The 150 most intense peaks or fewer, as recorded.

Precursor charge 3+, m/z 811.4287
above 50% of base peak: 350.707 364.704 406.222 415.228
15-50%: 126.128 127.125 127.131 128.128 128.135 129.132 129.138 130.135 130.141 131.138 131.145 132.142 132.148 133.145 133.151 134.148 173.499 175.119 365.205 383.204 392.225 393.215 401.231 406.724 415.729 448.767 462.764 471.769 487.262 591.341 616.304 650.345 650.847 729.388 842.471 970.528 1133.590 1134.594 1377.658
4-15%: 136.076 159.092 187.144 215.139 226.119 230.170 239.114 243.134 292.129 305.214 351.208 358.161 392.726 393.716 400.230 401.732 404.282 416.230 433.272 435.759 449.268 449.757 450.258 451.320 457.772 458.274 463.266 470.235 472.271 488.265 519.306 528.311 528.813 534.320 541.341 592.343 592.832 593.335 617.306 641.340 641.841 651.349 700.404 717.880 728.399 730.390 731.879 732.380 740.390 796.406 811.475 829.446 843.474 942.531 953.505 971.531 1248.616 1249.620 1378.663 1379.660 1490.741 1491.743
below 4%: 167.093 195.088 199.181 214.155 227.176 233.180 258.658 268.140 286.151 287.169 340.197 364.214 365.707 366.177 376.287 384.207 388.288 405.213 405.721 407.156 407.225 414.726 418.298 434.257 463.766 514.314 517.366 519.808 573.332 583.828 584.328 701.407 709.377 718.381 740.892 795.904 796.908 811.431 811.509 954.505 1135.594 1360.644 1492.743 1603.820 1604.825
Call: [TMTpro]-QTGHTLLEDYQIIESPQR
Chance of being right: 0.99
Other candidates: none in contention
Modified residues: a TMTpro tag on the N-terminus; Calculated monoisotopic mass: 2431.2668 Da; Mass error: -1.0 ppm; Matched intensity: 80%; Order not shown by the fragments: P16-Q17
Peak identities:
mz,ion
175.12,y1
400.23,y3
487.26,y4
616.30,y5
729.39,y6
842.47,y7
970.53,y8
1133.59,y9
1248.62,y10
1377.66,y11
1490.74,y12
1603.82,y13
433.27,b1
534.32,b2
591.34,b3
728.40,b4
364.70,b4^2
829.45,b5
415.23,b5^2
942.53,b6
471.77,b6^2
528.31,b7^2
592.83,b8^2
650.35,b9^2
731.88,b10^2
795.90,b11^2
286.15,y2-17
383.20,y3-17
470.24,y4-17
953.51,y8-17
1360.64,y11-17
573.33,b3-18
406.22,b5-18^2
462.76,b6-18^2
519.31,b7-18^2
583.83,b8-18^2
641.34,b9-18^2
700.40,a4
811.43,precursor^3
167.09,int GH-28
187.14,int TL-28
195.09,int GH
199.18,int LL-28
215.14,int TL
226.12,int PQ
227.18,int LL
239.11,int HT
243.13,int LE
292.13,int YQ
358.16,int LED
405.21,int YQI
407.16,int DYQ
136.08,imm(Y)
305.21,cleaved tag
126.13,tag reporter
127.13,tag reporter
127.13,tag reporter
128.13,tag reporter
128.14,tag reporter
129.13,tag reporter
129.14,tag reporter
130.14,tag reporter
130.14,tag reporter
131.14,tag reporter
131.15,tag reporter
132.14,tag reporter
132.15,tag reporter
133.15,tag reporter
133.15,tag reporter
134.15,tag reporter
365.21,b4^2 M+1
365.71,b4^2 M+2
384.21,y3-17 M+1
406.72,b5-18^2 M+1
407.23,b5-18^2 M+2
415.73,b5^2 M+1
416.23,b5^2 M+2
463.27,b6-18^2 M+1
463.77,b6-18^2 M+2
472.27,b6^2 M+1
488.27,y4 M+1
519.81,b7-18^2 M+1
528.81,b7^2 M+1
584.33,b8-18^2 M+1
592.34,b3 M+1
593.34,b8^2 M+1
617.31,y5 M+1
641.84,b9-18^2 M+1
650.85,b9^2 M+1
651.35,b9^2 M+2
701.41,a4 M+1
730.39,y6 M+1
732.38,b10^2 M+1
796.41,b11^2 M+1
796.91,b11^2 M+2
843.47,y7 M+1
954.51,y8-17 M+1
971.53,y8 M+1
1134.59,y9 M+1
1135.59,y9 M+2
1249.62,y10 M+1
1378.66,y11 M+1
1379.66,y11 M+2
1491.74,y12 M+1
1492.74,y12 M+2
1604.83,y13 M+1

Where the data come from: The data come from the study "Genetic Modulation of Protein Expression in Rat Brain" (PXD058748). The sample was sourced from Rattus norvegicus. Sample conditions: material: whole brain. Cleaved with trypsin. Spectra were recorded on Orbitrap Fusion using HCD fragmentation.